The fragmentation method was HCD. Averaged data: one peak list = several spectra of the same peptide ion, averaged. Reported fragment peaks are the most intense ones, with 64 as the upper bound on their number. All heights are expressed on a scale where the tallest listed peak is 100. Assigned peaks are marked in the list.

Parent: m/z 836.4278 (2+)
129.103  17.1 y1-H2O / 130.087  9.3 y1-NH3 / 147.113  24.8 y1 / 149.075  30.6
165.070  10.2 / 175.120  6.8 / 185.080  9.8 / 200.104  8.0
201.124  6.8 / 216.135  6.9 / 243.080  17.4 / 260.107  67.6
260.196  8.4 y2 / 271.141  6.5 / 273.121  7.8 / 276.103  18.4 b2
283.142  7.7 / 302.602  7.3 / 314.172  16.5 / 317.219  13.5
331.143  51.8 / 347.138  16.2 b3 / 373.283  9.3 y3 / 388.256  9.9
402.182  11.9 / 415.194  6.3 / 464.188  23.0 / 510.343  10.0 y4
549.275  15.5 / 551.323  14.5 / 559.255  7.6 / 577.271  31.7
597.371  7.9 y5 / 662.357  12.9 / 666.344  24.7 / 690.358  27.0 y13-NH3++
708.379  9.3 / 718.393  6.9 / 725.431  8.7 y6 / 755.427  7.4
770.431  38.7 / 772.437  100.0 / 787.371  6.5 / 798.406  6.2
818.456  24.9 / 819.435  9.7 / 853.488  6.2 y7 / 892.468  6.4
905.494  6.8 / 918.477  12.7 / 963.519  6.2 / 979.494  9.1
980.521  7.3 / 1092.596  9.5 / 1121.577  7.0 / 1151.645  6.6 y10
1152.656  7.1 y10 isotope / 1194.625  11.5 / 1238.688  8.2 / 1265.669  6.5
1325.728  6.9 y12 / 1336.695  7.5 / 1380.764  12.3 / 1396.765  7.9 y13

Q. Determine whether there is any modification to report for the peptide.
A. Yes. Modification list: oxidation on Q2 and oxidation on S5.

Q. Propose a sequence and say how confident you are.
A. MQ[Oxidation]AAS[Oxidation]GQLQQSHLLK
Posterior probability: 99%
Lower-ranked matches: none

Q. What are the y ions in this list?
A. y1, y2, y3, y4, y5, y6, y7, y10, y12 and y13.

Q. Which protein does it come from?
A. Large ribosomal subunit protein uL29 (rpmC, P0A7M6), residues 30 to 44.

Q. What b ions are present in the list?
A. b2 and b3.